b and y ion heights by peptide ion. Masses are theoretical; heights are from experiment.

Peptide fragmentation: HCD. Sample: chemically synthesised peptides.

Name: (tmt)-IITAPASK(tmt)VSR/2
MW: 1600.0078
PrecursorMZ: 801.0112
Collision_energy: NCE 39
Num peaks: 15
175.119 35 y1
262.151 7 y2
343.254 100 b1
361.219 7 y3
456.338 42 b2
487.303 3 y7++
557.386 31 b3
620.905 3 b8++
628.423 13 b4
718.477 3 y4
805.509 4 y5
973.599 28 y7
1044.636 13 y8
1145.684 26 y9
1258.768 31 y10

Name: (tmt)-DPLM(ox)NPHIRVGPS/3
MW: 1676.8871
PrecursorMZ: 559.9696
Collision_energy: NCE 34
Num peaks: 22
106.050 7 y1
203.103 27 y2
260.124 9 y3
345.197 97 b1
359.193 3 y4
383.222 46 y7++
431.748 84 y8++
442.250 49 b2
488.770 5 y9++
515.294 44 y5
525.766 11 b7++
555.334 100 b3
562.287 4 y10++
582.308 4 b8++
628.378 96 y6
667.356 7 y12++
702.369 20 b4
738.403 6 b11++
765.437 41 y7
816.412 22 b5
862.489 54 y8
976.532 13 y9

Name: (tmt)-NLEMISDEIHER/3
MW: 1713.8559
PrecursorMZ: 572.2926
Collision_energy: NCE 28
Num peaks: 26
175.119 12 y1
221.114 8 y3++
277.656 4 y4++
304.162 9 y2
342.177 3 y5++
344.213 5 b1
399.691 11 y6++
441.220 29 y3
443.207 25 y7++
457.297 13 b2
499.749 10 y8++
554.305 18 y4
565.269 4 y9++
586.340 79 b3
683.347 19 y5
706.358 4 b10++
717.380 100 b4
770.879 3 b11++
798.374 43 y6
830.464 18 b5
885.406 58 y7
917.496 4 b6
998.490 9 y8
1032.523 4 b7
1129.531 2 y9
1161.566 5 b8

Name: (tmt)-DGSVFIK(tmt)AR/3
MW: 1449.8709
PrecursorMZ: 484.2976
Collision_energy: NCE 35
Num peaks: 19
175.119 32 y1
246.156 3 y2
302.211 2 y3++
345.197 69 b1
358.753 3 y4++
402.219 1 b2
432.287 5 y5++
481.821 4 y6++
489.251 17 b3
525.337 3 y7++
553.848 100 y8++
588.319 25 b4
603.368 27 b7++
638.887 24 b8++
716.498 3 y4
735.387 15 b5
848.472 2 b6
863.566 4 y5
1106.688 1 y8

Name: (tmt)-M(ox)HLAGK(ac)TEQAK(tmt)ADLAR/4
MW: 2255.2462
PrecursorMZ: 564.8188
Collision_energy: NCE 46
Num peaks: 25
175.119 62 y1
246.156 10 y2
257.636 34 b2++
314.178 9 b3++
349.696 3 b4++
359.240 90 y3
377.206 48 b1
378.207 7 b5++
451.785 8 y6++
474.267 8 y4
487.303 15 y7++
514.265 100 b2
545.304 13 y5
551.333 18 y8++
615.854 19 y9++
627.349 7 b3
666.378 25 y10++
698.386 4 b4
751.430 4 y11++
755.407 3 b5
779.941 12 y12++
815.460 10 y13++
902.562 3 y6
1101.658 3 y8
1331.748 2 y10

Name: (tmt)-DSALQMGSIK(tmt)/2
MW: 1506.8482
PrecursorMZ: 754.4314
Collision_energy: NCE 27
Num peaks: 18
345.197 67 b1
376.276 100 y1
432.229 31 b2
489.360 23 y2
503.266 55 b3
576.392 19 y3
616.350 67 b4
633.413 73 y4
744.409 83 b5
764.454 68 y5
875.449 40 b6
892.512 38 y6
932.471 11 b7
1005.596 22 y7
1019.503 19 b8
1076.634 9 y8
1132.587 15 b9
1163.666 23 y9

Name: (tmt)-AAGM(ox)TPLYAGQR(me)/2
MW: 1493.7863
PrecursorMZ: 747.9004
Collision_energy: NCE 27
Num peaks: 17
189.135 73 y1
301.207 100 b1
372.244 68 b2
374.215 17 y3
429.266 16 b3
445.252 16 y4
576.301 20 b4
608.315 11 y5
677.349 44 b5
818.452 71 y7
887.486 20 b7
919.500 18 y8
1050.549 11 b8
1121.586 12 b9
1178.608 6 b10
1194.594 20 y11
1306.666 18 b11

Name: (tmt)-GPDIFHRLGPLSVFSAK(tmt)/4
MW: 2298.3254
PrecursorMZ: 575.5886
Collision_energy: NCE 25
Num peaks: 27
224.160 2 y2++
267.676 7 y3++
341.210 23 y4++
376.276 34 y1
390.744 1 y5++
440.586 1 b10+++
447.313 45 y2
478.280 6 b11+++
499.271 4 b3
507.291 32 b12+++
534.345 80 y3
540.314 39 b13+++
583.338 2 b8++
589.337 20 b14+++
611.848 4 b9++
612.355 22 b4
618.347 15 b15+++
639.370 1 y15+++
642.026 2 b16+++
681.413 45 y4
716.917 9 b11++
760.433 49 b12++
780.482 3 y5
809.967 100 b13++
867.514 1 y6
883.501 18 b14++
927.017 1 b15++

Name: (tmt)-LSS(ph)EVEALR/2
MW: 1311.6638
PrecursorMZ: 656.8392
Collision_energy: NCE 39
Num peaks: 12
175.119 100 y1
288.203 9 y2
343.254 51 b1
359.240 53 y3
430.286 17 b2
488.283 12 y4
587.351 26 y5
716.394 12 y6
726.327 4 b4
825.396 8 b5
954.438 7 b6
1025.475 4 b7

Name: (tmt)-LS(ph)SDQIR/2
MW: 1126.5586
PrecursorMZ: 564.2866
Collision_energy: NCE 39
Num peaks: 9
175.119 86 y1
288.203 9 y2
343.254 24 b1
416.262 100 y3
510.253 2 b2
531.289 4 y4
618.321 19 y5
712.312 11 b4
840.370 7 b5